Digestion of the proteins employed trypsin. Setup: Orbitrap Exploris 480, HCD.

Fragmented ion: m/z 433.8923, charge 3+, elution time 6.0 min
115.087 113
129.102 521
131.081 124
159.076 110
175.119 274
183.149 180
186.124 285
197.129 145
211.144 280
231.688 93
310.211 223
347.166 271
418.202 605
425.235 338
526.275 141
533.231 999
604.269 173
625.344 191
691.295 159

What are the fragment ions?
175.119 is y1 +R | 347.166 is y3 +GD | 418.202 is y4 +A | 533.231 is y5 +D | 604.269 is y6 +A | 691.295 is y7 +S | 186.124 is b2 +GK | 131.081 is int SA-CO | 159.076 is int SA | 183.149 is int PL-CO | 211.144 is int PL | 310.211 is int PLV

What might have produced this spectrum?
{"GKPLVNSADAGDR": 0.99}